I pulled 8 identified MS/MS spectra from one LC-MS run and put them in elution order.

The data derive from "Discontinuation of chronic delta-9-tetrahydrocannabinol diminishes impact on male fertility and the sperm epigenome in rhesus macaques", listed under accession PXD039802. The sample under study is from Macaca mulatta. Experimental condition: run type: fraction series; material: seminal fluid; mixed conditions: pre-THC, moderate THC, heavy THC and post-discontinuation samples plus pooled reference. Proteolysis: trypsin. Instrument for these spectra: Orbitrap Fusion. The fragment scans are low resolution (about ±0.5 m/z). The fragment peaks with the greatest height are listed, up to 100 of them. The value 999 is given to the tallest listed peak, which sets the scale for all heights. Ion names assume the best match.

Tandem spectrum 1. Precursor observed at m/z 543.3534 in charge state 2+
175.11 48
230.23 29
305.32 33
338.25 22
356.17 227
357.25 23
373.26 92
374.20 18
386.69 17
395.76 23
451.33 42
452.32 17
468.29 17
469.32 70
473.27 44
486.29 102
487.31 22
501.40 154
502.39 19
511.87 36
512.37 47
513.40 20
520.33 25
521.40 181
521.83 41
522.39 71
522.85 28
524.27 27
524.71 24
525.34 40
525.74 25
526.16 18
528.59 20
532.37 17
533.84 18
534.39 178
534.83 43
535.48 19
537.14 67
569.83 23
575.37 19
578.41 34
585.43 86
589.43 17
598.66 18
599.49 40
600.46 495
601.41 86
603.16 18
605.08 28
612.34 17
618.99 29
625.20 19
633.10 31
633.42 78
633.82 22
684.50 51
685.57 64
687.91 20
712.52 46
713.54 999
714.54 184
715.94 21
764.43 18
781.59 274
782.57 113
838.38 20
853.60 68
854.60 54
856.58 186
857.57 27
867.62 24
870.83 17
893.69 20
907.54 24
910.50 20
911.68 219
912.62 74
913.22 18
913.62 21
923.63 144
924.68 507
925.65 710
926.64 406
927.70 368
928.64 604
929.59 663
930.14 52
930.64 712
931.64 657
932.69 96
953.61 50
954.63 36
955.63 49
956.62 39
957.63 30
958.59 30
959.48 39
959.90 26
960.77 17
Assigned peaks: 713.54 -> b4, 600.46 -> b3, 356.17 -> y3-NH3, 911.68 -> b6, 714.54 -> b4 13C, 534.39 -> precursor-H2O²⁺, 501.40 -> b2, 486.29 -> y4, 373.26 -> y3, 601.41 -> b3 13C, 585.43 -> y5, 912.62 -> b6 13C, 469.32 -> y4-NH3, 685.57 -> a4, 684.50 -> y6, 175.11 -> y1, 357.25 -> y3-NH3 13C, 487.31 -> y4 13C, 893.69 -> b6-H2O, 502.39 -> b2 13C, 374.20 -> y3 13C
Peptide matches:
#1 [+304.2071]-PVVLPTR (prob. 0.95)
Explained intensity: 30%; Cleavages seen: 5 of 6; Measured neutral mass: 1084.692 Da; Stretches of unproven order: P5-T6

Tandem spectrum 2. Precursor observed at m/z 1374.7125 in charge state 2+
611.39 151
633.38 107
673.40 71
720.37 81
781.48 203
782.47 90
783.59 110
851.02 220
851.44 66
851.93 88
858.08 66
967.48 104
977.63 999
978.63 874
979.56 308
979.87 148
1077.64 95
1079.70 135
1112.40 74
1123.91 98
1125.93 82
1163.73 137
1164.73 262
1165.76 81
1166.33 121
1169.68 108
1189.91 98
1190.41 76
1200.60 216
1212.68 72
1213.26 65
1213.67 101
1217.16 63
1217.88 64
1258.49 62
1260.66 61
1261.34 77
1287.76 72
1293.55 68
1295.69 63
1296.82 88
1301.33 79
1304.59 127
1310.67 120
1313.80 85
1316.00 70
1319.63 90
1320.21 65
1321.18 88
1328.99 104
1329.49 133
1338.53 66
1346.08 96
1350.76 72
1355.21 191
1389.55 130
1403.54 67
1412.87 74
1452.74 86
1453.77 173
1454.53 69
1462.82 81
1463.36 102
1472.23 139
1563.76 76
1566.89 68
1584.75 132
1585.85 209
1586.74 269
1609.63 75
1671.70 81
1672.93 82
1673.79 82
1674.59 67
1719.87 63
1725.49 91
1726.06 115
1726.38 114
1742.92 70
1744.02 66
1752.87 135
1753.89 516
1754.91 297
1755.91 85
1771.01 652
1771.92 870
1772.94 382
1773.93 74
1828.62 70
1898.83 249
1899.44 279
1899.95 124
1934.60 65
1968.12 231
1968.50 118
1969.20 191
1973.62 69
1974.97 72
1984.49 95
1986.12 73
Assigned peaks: 977.63 -> y6, 1771.92 -> b14 13C, 1771.01 -> b14, 1753.89 -> b14-NH3, 1754.91 -> b14-NH3 13C, 781.48 -> y4, 611.39 -> y2, 1163.73 -> y8, 1752.87 -> b14-H2O, 1584.75 -> b12, 633.38 -> b3, 967.48 -> b6, 782.47 -> y4 13C, 1452.74 -> y11 or b11-NH3, 720.37 -> b4, 1671.70 -> b13, 1563.76 -> y12-NH3, 1742.92 -> a14, 1566.89 -> b12-H2O, 1295.69 -> b9, 1260.66 -> y9-H2O
Peptide matches:
#1 [+304.2071]-SQISSC[+57.0215]SLQSSDSVPVGLC[+57.0215]K[+304.2071] picked at isotope +1 (prob. 0.90)
Explained intensity: 34%; Cleavages seen: 9 of 19; Measured neutral mass: 2747.410 Da (M+1 peak); Stretches of unproven order: S1-I3, S5-C6, S7-Q9, S10-D12, P15-V16, G17-L18, C19-K20

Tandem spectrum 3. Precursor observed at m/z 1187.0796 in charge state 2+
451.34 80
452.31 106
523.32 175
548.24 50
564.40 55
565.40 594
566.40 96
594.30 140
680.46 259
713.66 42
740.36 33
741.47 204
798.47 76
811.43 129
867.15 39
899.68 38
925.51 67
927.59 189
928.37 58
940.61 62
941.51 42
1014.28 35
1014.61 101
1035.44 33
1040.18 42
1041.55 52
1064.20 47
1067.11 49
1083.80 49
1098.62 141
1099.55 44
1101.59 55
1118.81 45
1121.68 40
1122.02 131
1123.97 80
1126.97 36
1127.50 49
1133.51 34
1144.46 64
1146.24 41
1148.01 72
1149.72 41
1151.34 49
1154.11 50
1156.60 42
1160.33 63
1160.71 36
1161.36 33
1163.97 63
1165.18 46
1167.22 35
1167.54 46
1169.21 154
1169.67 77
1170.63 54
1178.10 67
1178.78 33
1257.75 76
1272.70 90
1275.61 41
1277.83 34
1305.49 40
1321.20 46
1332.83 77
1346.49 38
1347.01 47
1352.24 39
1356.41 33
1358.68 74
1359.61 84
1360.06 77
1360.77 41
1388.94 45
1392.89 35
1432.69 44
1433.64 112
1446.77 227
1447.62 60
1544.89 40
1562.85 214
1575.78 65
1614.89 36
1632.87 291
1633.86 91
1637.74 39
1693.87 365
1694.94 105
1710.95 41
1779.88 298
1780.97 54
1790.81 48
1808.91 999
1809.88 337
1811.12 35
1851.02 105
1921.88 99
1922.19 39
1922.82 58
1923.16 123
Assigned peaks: 1808.91 -> b15, 565.40 -> y2, 1693.87 -> b14, 1809.88 -> b15 13C, 1779.88 -> y14, 1632.87 -> y13, 680.46 -> y3, 1446.77 -> y11, 1562.85 -> b13, 741.47 -> b4, 927.59 -> b6, 523.32 -> b2, 1098.62 -> y7, 594.30 -> b3, 811.43 -> y4, 1433.64 -> b12, 452.31 -> b1, 1694.94 -> b14 13C, 1851.02 -> y15, 1014.61 -> b7, 1921.88 -> y16, 1633.86 -> y13 13C, 1272.70 -> y9, 1359.61 -> y10, 451.34 -> y1, 1332.83 -> b11, 1257.75 -> b10-H2O, 798.47 -> b5, 1178.10 -> precursor-H2O²⁺, 1575.78 -> y12, 940.61 -> y5, 1447.62 -> y11 13C, 1101.59 -> b8, 1041.55 -> y6, 1790.81 -> b15-H2O, 1099.55 -> y7 13C, 941.51 -> y5 13C, 1275.61 -> b10, 1544.89 -> b13-H2O, 1614.89 -> y13-H2O, 1160.71 -> a9
Peptide matches:
#1 [+304.2071]-FAAFGESSSSGTEMN[+0.9840]NK[+304.2071] (prob. 0.95)
Explained intensity: 67%; Cleavages seen: 15 of 16; Measured neutral mass: 2372.145 Da; Stretches of unproven order: none

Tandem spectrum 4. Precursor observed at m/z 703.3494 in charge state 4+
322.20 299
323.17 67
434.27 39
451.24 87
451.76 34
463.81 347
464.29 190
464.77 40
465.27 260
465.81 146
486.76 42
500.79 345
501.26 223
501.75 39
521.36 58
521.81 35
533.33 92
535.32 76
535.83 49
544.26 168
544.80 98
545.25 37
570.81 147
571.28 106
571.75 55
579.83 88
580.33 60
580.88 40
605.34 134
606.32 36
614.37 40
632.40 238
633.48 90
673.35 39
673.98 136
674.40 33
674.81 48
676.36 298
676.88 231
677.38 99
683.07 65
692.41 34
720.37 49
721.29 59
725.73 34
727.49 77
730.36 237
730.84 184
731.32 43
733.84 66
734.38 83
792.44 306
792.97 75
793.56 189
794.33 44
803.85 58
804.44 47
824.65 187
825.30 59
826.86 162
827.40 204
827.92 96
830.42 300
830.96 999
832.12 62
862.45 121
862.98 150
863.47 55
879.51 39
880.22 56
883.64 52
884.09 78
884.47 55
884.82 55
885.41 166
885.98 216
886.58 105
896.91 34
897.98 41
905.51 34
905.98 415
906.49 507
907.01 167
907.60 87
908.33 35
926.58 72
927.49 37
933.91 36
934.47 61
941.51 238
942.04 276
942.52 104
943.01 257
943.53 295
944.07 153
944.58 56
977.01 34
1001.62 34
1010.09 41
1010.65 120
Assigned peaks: 905.98 -> y12²⁺, 463.81 -> y5²⁺, 500.79 -> b6²⁺, 792.44 -> b4, 830.42 -> b16³⁺, 322.20 -> y2, 676.36 -> y8²⁺, 465.27 -> b5²⁺, 941.51 -> y13²⁺, 632.40 -> b3, 730.36 -> b10²⁺, 827.40 -> y10²⁺, 544.26 -> b7²⁺, 885.41 -> b12²⁺, 862.45 -> y11²⁺, 533.33 -> b2, 633.48 -> b3 13C, 579.83 -> b8²⁺, 926.58 -> y5, 434.27 -> b1, 927.49 -> y5 13C
Peptide matches:
#1 [+304.2071]-EVVC[+57.0215]HASAWDFYN[+0.9840]GK[+304.2071]DFR (prob. 0.95)
Explained intensity: 34%; Cleavages seen: 12 of 17; Measured neutral mass: 2809.368 Da; Stretches of unproven order: W9-D10, F11-Y12, G14-D16, F17-R18

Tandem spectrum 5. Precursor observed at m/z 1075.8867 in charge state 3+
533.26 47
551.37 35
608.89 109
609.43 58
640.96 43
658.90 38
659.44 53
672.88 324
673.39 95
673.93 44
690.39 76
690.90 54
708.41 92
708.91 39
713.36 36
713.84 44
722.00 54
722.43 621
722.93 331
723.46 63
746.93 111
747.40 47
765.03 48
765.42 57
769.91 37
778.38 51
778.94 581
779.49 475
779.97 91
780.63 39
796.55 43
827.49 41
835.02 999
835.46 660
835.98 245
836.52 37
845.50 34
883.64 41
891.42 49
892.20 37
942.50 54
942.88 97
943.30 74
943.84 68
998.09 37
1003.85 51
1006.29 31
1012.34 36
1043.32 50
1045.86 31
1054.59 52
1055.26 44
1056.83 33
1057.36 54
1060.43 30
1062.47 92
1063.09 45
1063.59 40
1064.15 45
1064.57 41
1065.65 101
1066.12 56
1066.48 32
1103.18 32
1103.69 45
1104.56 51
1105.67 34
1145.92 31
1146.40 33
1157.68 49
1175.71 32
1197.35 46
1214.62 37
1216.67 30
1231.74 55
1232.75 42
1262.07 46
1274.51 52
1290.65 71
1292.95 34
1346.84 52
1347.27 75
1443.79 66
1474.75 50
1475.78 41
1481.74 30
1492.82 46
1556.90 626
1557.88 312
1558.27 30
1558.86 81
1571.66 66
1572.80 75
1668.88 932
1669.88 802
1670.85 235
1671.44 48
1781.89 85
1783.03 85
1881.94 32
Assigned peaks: 835.02 -> y14²⁺, 1668.88 -> y14, 1669.88 -> y14 13C, 1556.90 -> b11, 722.43 -> b10²⁺, 778.94 -> b11²⁺, 672.88 -> b9²⁺, 1557.88 -> b11 13C, 608.89 -> b8²⁺, 1062.47 -> y18²⁺, 1783.03 -> y15 13C, 1781.89 -> y15, 1572.80 -> y13 13C, 1443.79 -> b10, 1571.66 -> y13, 1231.74 -> y10, 659.44 -> b3, 1346.84 -> b21²⁺, 1474.75 -> y12, 533.26 -> y4, 1103.69 -> y9, 796.55 -> b4, 1232.75 -> y10 13C, 883.64 -> b5, 1475.78 -> y12 13C, 845.50 -> y7, 1216.67 -> b8
Peptide matches:
#1 [+304.2071]-LQIHSM[+15.9949]ADQVLPPGWQEEQAITWAR picked at isotope +1 (prob. 0.85)
#2 [+304.2071]-LQIHSM[+15.9949]ADQVLPPGWQ[+0.9840]EEQAITWAR (prob. 0.10)
Explained intensity: 54%; Cleavages seen: 14 of 24; Measured neutral mass: 3224.638 Da (M+1 peak); Stretches of unproven order: L1-I3, M6-A7, G14-W15, Q19-I21, T22-R25

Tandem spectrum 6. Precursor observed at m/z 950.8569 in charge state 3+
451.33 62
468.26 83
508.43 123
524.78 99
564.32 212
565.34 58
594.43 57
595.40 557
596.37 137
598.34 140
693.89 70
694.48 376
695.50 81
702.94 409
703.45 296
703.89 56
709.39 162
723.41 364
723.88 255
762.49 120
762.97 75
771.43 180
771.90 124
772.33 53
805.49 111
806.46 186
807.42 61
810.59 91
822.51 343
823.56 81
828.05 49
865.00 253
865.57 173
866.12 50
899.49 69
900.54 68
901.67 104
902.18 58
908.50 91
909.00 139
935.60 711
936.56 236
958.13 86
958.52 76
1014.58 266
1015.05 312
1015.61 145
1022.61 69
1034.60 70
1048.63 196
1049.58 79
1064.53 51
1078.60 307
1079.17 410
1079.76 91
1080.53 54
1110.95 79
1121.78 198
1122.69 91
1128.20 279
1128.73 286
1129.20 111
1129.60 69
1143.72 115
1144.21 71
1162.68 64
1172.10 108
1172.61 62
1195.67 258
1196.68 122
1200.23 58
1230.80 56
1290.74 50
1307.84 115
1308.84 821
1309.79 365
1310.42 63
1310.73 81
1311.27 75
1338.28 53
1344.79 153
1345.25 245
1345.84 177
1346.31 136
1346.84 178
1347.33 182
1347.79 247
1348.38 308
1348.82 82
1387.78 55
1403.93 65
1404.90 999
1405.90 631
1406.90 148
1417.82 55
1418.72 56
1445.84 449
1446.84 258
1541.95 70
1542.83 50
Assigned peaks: 1404.90 -> y11, 1308.84 -> b9, 935.60 -> y6, 1405.90 -> y11 13C, 595.40 -> y3, 1445.84 -> b10, 702.94 -> y11²⁺, 694.48 -> y4, 1309.79 -> b9 13C, 723.41 -> b10²⁺, 822.51 -> y5, 1078.60 -> b17²⁺, 1128.20 -> b18²⁺, 1014.58 -> b16²⁺, 1446.84 -> b10 13C, 1195.67 -> b8, 865.00 -> b13²⁺, 936.56 -> y6 13C, 564.32 -> b3, 1121.78 -> y8, 1048.63 -> b7, 806.46 -> b5, 771.43 -> y12²⁺, 596.37 -> y3 13C, 508.43 -> y2, 1196.68 -> b8 13C, 1143.72 -> y18²⁺, 1307.84 -> y10, 805.49 -> y5-NH3, 901.67 -> y14²⁺, 908.50 -> b14²⁺, 1122.69 -> y8 13C, 958.13 -> y15²⁺ or b15²⁺, 468.26 -> y6²⁺ or b6²⁺, 695.50 -> y4 13C, 823.56 -> y5 13C, 1049.58 -> b7 13C, 1541.95 -> y12, 1034.60 -> y7, 1022.61 -> y16²⁺, 899.49 -> b14-H2O²⁺, 1162.68 -> b19-H2O²⁺, 451.33 -> y1, 807.42 -> b5 13C, 565.34 -> b3 13C, 1200.23 -> b20²⁺, 1387.78 -> y11-NH3, 828.05 -> y13²⁺
Peptide matches:
#1 [+304.2071]-SGDLEEIFLHPGESVIQVSGK[+304.2071] picked at isotope +1 (prob. 0.99)
Explained intensity: 63%; Cleavages seen: 15 of 20; Measured neutral mass: 2849.549 Da (M+1 peak); Stretches of unproven order: S1-D3, L4-E5, E6-I7, G12-E13

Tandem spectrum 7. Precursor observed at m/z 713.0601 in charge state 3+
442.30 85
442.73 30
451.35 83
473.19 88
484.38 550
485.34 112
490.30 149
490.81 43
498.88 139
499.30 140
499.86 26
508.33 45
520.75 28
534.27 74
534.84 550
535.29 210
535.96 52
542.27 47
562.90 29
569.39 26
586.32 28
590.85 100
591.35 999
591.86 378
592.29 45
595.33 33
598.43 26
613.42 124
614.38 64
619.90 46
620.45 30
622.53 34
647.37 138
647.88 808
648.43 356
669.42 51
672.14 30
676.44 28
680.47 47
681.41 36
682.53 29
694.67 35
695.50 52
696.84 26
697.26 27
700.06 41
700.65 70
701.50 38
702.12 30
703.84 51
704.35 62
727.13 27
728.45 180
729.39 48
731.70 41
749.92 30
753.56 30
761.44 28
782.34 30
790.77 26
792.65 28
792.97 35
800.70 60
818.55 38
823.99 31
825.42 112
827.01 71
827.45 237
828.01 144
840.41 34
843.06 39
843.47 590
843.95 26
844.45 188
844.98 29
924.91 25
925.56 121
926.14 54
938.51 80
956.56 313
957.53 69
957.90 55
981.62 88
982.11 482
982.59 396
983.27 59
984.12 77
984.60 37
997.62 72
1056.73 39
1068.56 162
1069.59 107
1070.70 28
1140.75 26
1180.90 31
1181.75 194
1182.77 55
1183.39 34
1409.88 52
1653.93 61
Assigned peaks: 591.35 -> b8²⁺, 647.88 -> b9²⁺, 843.47 -> y7, 484.38 -> y4, 982.11 -> b15²⁺, 956.56 -> y8, 827.45 -> b12²⁺, 535.29 -> y9²⁺, 1181.75 -> b8, 728.45 -> y6, 1068.56 -> b7, 499.30 -> b6²⁺, 613.42 -> y5, 925.56 -> b14²⁺, 825.42 -> y7-H2O, 485.34 -> y4 13C, 938.51 -> y8-H2O, 997.62 -> b6, 957.53 -> y8 13C, 614.38 -> y5 13C, 1653.93 -> b12, 1182.77 -> b8 13C, 1409.88 -> b10, 729.39 -> y6 13C, 1140.75 -> y10, 569.39 -> b2
Peptide matches:
#1 [+304.2071]-TYIN[+0.9840]SLAILDDEPVIR (prob. 0.95)
Explained intensity: 53%; Cleavages seen: 10 of 15; Measured neutral mass: 2136.158 Da; Stretches of unproven order: T1-Y2, I3-L6, P13-V14

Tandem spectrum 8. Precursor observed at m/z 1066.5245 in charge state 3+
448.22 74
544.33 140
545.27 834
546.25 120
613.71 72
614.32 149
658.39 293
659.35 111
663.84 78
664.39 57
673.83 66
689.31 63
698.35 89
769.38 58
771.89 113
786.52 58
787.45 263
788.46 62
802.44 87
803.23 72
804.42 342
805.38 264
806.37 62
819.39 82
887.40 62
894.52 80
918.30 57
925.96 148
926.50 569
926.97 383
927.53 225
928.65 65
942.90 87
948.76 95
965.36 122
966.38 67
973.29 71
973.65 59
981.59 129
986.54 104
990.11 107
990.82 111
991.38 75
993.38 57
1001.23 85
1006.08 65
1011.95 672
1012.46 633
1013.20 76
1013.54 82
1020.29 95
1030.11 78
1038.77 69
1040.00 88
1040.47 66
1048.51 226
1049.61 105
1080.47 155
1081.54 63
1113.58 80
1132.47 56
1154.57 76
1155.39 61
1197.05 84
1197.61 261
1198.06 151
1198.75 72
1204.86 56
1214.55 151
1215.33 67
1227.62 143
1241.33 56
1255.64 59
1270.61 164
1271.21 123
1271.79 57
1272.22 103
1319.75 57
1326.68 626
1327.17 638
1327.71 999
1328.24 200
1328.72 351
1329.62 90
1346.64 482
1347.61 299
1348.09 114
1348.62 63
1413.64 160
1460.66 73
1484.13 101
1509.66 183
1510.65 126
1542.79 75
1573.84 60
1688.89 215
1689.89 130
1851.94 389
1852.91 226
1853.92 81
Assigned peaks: 545.27 -> y5, 1327.17 -> b20²⁺, 1326.68 -> b9, 926.50 -> b13²⁺, 1346.64 -> y12, 1851.94 -> b13, 1347.61 -> y12 13C, 658.39 -> y6, 787.45 -> y7, 1852.91 -> b13 13C, 1688.89 -> b12, 1509.66 -> y13, 1270.61 -> b19²⁺, 1413.64 -> b10, 1080.47 -> b7, 614.32 -> b8²⁺, 1227.62 -> b8, 1689.89 -> b12 13C, 981.59 -> b6, 1510.65 -> y13 13C, 546.25 -> y5 13C, 659.35 -> y6 13C, 1484.13 -> b23²⁺, 1040.00 -> b15²⁺, 1197.05 -> b18-H2O²⁺, 819.39 -> y14²⁺, 1542.79 -> b11-H2O, 448.22 -> y4, 673.83 -> y12²⁺, 1081.54 -> b7 13C, 788.46 -> y7 13C, 973.65 -> y9, 769.38 -> y7-H2O
Peptide matches:
#1 [+304.2071]-EIM[+15.9949]ASEVFVSFQYPEFSVELPN[+0.9840]TGR (prob. 0.90)
Explained intensity: 44%; Cleavages seen: 15 of 24; Measured neutral mass: 3196.552 Da; Stretches of unproven order: E1-E6, P14-E15, S17-V18, N22-T23, G24-R25